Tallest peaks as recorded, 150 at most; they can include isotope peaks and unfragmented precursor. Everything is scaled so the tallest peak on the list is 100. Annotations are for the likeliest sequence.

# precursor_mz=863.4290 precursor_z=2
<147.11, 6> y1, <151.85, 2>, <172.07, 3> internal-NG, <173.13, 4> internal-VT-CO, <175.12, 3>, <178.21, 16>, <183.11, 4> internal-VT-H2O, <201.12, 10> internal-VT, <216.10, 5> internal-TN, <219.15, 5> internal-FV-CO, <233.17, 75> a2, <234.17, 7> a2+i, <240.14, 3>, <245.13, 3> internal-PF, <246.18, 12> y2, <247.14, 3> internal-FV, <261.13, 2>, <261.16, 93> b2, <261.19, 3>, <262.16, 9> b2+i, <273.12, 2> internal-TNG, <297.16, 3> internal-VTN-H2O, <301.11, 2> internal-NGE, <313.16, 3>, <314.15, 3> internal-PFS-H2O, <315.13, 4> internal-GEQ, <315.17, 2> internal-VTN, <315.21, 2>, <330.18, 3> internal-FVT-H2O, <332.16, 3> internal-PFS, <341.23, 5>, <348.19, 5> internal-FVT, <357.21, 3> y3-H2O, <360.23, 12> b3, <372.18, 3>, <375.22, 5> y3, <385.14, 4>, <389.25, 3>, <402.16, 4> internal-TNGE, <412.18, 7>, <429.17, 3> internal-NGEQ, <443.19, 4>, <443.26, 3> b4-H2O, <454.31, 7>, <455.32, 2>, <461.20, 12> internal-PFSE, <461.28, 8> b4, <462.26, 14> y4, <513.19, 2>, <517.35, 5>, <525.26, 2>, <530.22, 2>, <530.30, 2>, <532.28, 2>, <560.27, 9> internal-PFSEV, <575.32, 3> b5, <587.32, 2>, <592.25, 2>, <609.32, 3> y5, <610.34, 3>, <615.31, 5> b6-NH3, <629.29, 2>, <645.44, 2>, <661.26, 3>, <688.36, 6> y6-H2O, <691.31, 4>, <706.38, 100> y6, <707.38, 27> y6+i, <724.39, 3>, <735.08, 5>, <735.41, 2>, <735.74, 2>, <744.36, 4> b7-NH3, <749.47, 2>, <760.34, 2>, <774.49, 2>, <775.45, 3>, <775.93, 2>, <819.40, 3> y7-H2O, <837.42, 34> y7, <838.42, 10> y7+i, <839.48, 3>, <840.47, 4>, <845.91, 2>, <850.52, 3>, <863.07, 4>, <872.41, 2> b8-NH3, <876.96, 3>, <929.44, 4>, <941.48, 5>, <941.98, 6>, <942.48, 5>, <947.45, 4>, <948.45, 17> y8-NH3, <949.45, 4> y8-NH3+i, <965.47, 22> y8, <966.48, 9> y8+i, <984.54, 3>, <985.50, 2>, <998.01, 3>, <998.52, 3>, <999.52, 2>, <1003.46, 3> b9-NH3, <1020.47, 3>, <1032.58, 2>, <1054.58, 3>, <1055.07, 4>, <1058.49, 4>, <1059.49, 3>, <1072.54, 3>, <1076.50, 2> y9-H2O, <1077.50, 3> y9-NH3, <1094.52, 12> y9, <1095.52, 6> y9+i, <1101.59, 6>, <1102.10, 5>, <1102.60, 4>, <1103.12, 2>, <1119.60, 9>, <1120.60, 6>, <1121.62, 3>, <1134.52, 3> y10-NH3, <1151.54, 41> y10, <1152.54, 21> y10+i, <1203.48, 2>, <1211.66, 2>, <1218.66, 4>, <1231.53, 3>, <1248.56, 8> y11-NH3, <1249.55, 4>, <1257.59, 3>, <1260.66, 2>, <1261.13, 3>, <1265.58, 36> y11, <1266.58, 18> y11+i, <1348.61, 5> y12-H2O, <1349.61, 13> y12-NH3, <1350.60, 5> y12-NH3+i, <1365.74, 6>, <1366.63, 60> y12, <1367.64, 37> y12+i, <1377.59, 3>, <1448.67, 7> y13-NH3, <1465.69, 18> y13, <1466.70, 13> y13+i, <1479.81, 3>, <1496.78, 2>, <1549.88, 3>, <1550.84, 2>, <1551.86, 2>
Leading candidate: LFVTNGEQMPFSEVK (confidence 99%)
Mods: none | Backbone bonds with an ion: 13 of 14 | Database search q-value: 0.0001 | Stretches of unproven order: L1-F2

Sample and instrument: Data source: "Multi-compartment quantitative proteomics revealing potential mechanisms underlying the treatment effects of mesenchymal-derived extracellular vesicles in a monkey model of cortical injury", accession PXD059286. Organism of origin: Macaca mulatta. Aged female rhesus monkeys received a cortical injury to the hand area of primary motor cortex and were given intravenous vehicle (PBS) or mesenchymal stromal cell-derived extracellular vesicles; brain tissue, CSF and plasma proteomes were profiled over time. These runs are depleted plasma collected 14 days after injury, before the second infusion, from six monkeys. Conditions of this sample: material: depleted plasma; health: cortical injury of primary motor cortex; time: 14 days after injury (before second infusion). Proteolysis: trypsin. Peptides were fragmented with HCD and the spectra were recorded on Orbitrap Fusion Lumos.